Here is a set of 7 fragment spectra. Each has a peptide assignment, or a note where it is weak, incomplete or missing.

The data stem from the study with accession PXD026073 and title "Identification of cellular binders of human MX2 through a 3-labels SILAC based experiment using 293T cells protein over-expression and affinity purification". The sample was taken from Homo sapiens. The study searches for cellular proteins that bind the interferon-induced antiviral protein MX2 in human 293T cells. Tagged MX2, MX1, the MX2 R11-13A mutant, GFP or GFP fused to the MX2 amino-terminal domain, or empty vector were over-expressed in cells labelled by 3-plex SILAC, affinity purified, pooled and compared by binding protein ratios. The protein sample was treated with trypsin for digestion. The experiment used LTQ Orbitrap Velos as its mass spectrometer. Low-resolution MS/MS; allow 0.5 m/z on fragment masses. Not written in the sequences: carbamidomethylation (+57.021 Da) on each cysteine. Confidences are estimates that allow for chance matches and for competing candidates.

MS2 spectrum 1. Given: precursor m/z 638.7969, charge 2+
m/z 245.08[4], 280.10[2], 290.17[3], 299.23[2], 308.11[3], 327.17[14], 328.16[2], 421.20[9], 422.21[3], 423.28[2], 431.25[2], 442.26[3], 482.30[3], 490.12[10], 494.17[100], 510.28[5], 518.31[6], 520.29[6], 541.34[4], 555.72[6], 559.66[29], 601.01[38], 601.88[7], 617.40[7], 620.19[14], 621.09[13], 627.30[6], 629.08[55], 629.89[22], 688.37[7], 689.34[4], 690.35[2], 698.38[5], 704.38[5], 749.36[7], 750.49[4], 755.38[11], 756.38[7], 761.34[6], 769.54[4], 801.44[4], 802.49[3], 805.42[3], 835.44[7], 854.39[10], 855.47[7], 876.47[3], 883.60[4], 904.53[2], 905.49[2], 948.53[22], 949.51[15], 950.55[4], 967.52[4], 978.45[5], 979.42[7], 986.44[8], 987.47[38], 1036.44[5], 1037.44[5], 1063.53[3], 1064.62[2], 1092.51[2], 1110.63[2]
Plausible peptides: {"SAMPEGYVQER(+10)": "confident"}
Modifications: a heavy SILAC label on R11
Matched intensity: 32%
Taxon: Aequorea victoria
Interpreted peaks:
* 442.26 = y3 +QER(+10)
* 541.34 = y4 +V
* 704.38 = y5 +Y
* 761.34 = y6 +G
* 987.47 = y8 +PE
* 494.17 = y8 2+
* 559.66 = y9 2+ +M
* 290.17 = b3 +SAM
* 835.44 = b8
* 1092.51 = b10 +QE

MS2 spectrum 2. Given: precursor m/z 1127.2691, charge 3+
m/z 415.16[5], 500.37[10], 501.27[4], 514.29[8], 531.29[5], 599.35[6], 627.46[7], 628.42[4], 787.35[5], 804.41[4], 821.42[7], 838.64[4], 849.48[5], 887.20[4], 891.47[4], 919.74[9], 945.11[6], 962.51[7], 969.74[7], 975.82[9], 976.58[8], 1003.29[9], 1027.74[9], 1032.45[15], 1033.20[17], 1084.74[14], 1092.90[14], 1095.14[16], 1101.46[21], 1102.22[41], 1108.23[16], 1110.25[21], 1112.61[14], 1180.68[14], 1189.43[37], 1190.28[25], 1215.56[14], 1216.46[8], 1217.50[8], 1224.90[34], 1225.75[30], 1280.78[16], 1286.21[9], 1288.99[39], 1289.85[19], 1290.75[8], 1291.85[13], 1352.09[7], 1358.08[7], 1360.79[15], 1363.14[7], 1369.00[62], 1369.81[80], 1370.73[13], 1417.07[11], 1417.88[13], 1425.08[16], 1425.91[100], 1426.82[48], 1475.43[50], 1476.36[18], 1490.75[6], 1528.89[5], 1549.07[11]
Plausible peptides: {"GNLFVLCQAVNTLLSLEESSELLHLVPVER": "fairly confident"}
Modifications: only the fixed ones
Matched intensity: 29%
Taxon: Homo sapiens
Interpreted peaks:
* 500.37 = y4
* 599.35 = y5 +V
* 849.48 = y7 +HL
* 962.51 = y8 +L
* 1291.85 = y11 +SEL
* 975.82 = y17 2+
* 1032.45 = y18 2+ +L
* 1189.43 = y21 2+ +VNT
* 1224.90 = y22 2+ +A
* 1288.99 = y23 2+ +Q
* 1369.00 = y24 2+ +C
* 1425.08 = y25 2+ +L
* 531.29 = b5
* 804.41 = b7 +LC
* 1003.29 = b9 +QA
* 1360.79 = y12-H2O
* 1490.75 = y13-NH3
* 415.16 = b4-NH3
* 514.29 = b5-NH3
* 627.46 = b6-NH3

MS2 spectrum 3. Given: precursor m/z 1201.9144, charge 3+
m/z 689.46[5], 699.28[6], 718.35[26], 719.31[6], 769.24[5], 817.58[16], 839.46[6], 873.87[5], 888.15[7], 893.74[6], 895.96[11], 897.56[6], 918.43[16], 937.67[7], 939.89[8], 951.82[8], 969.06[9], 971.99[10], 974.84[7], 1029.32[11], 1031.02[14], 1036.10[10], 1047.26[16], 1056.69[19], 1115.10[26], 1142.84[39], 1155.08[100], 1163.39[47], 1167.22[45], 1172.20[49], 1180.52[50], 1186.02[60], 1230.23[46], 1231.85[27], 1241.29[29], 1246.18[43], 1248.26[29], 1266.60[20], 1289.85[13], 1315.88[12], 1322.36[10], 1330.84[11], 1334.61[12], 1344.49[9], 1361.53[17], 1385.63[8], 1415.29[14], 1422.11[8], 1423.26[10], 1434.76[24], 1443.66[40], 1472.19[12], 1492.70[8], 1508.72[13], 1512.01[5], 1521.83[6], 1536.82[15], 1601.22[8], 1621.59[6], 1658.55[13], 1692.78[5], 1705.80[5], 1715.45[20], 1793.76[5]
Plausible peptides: none found

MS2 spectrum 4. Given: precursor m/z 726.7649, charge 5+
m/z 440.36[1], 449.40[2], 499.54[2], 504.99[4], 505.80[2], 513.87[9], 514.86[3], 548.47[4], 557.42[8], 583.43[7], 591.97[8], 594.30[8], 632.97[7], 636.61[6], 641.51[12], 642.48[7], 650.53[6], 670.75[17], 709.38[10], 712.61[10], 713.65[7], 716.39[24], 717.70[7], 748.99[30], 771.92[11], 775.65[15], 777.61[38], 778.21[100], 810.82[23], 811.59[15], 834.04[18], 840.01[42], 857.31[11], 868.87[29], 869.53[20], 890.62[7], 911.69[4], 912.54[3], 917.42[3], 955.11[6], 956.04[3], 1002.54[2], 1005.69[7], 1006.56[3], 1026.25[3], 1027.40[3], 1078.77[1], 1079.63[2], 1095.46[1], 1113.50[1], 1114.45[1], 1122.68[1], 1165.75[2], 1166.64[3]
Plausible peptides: {"LNSHFPSNESSVSSFTEIGIHLNAYFLETSK(+8)R(+10)": "fairly confident"}
Modifications: a heavy SILAC label on K31 and a heavy SILAC label on R32
Matched intensity: 53%
Taxon: Homo sapiens
Interpreted peaks:
* 890.62 = y15 2+
* 955.11 = y16 2+ +E
* 670.75 = y17 3+ +T
* 778.21 = y20 3+ +SSF
* 840.01 = y22 3+ +SV
* 868.87 = y23 3+ +S
* 513.87 = b9 2+
* 1113.50 = b10 +S
* 557.42 = b10 2+
* 650.53 = b12 2+ +SV
* 857.31 = b24 3+
* 748.99 = y19 3+ or y12 2+
* 810.82 = b15 2+ or y21 3+
* 834.04 = y14 2+ or y22-H2O 3+

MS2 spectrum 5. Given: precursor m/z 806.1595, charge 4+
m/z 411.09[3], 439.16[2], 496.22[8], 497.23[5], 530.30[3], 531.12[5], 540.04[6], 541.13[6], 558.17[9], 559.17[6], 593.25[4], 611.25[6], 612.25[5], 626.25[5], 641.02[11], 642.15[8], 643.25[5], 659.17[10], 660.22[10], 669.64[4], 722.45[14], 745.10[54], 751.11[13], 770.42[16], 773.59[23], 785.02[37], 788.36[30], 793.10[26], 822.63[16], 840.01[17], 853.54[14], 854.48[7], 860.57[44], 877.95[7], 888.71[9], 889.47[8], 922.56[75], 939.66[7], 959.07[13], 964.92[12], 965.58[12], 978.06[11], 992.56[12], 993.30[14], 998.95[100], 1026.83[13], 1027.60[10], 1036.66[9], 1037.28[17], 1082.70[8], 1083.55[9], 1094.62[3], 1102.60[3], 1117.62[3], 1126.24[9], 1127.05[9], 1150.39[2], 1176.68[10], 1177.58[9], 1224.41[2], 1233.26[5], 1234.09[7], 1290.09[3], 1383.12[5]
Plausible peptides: {"INTQWLLTSGTTEAN(deam)AWKSTLVGHDTFTK": "doubtful", "INTQWLLTSGTTEANAWKSTLVGHDTFTK as its M+1 isotope": "doubtful"}
Interpreted peaks (best match):
* 496.22 = y4
* 611.25 = y5 +D
* 531.12 = y14 3+
* 853.54 = y15 2+ +N(deam)
* 722.45 = y20 3+
* 785.02 = y22 3+ +TS
* 1290.09 = y24 2+ +LL
* 860.57 = y24 3+
* 1383.12 = y25 2+ +W
* 922.56 = y25 3+
* 998.95 = y27 3+ +TQ
* 788.36 = y7-NH3
* 1117.62 = y21-H2O 2+
* 439.16 = b4-H2O
* 626.25 = b5-NH3

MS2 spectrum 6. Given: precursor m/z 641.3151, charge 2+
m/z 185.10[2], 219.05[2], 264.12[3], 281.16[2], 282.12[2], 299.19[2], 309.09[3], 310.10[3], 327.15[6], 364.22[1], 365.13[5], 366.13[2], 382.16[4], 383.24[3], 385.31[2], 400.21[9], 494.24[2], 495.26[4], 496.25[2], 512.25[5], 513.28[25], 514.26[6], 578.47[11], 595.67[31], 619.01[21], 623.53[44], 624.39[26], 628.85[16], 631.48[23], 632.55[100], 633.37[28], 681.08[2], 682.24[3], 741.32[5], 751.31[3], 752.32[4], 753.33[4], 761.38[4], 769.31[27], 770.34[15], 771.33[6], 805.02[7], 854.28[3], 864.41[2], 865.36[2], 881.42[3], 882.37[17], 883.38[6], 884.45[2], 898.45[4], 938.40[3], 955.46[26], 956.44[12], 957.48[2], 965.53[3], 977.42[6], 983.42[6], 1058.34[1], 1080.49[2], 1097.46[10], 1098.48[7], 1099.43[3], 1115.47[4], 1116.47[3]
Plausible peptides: {"CR(+10)GQQEITNR(+10)": "confident"}
Modifications: a heavy SILAC label on R2 and a heavy SILAC label on R10
Matched intensity: 54%
Taxon: Homo sapiens
Interpreted peaks:
* 185.10 = y1 +R(+10)
* 400.21 = y3 +TN
* 513.28 = y4 +I
* 770.34 = y6 +QE
* 898.45 = y7 +Q
* 955.46 = y8 +G
* 327.15 = b2 +CR(+10)
* 512.25 = b4 +GQ
* 769.31 = b6 +QE
* 882.37 = b7 +I
* 983.42 = b8 +T
* 1097.46 = b9 +N
* 281.16 = y2-H2O
* 382.16 = y3-H2O
* 881.42 = y7-NH3
* 938.40 = y8-NH3
* 309.09 = b2-H2O
* 494.24 = b4-H2O
* 751.31 = b6-H2O
* 864.41 = b7-H2O
* 865.36 = b7-NH3
* 965.53 = b8-H2O
* 1080.49 = b9-NH3
* 741.32 = a6
* 632.55 = precursor-H2O 2+
* 514.26 = y4 isotope
* 771.33 = y6 isotope
* 883.38 = b7 isotope
* 956.44 = y8 isotope
* 1098.48 = b9 isotope

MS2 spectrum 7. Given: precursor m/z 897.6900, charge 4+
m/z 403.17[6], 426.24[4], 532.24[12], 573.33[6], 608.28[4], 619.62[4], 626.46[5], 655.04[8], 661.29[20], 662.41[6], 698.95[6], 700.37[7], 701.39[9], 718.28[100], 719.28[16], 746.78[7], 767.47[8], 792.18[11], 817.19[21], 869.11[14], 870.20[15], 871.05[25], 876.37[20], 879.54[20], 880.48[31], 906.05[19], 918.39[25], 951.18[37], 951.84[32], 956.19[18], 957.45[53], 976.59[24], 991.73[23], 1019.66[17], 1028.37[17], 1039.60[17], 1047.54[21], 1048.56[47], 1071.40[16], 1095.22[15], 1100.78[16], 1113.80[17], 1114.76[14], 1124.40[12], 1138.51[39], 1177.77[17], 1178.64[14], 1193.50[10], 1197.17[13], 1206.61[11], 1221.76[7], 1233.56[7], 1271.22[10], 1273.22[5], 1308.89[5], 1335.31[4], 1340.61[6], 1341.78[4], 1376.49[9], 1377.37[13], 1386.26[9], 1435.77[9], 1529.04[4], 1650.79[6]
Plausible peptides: {"MFFLIDK(me)VNAFNQDITALMQGEETVGEEDIR": "leaning", "MFFLID(me)KVNAFNQDITALMQGEETVGEEDIR": "doubtful"}
Interpreted peaks (best match):
* 403.17 = y3 +DIR
* 532.24 = y4 +E
* 661.29 = y5 +E
* 718.28 = y6 +G
* 918.39 = y8 +TV
* 1047.54 = y9 +E
* 746.78 = y13 2+
* 1124.40 = y20 2+
* 426.24 = b3 +MFF
* 767.47 = b6 +LID
* 1193.50 = b10
* 1340.61 = b11 +F
* 792.18 = b13 2+ +NQ
* 906.05 = b15 2+ +DI
* 1048.56 = b18 2+ +TAL
* 1206.61 = b21 2+ +MQG
* 1271.22 = b22 2+ +E
* 1386.26 = b24 2+ +ET
* 1435.77 = b25 2+ +V
* 1529.04 = b27 2+ +GE
* 1650.79 = b29 2+ +ED
* 700.37 = y6-H2O
* 880.48 = y16-H2O 2+
* 1039.60 = b18-H2O 2+
* 1377.37 = b24-H2O 2+
* 662.41 = y5 isotope
* 719.28 = y6 isotope
* 1341.78 = b11 isotope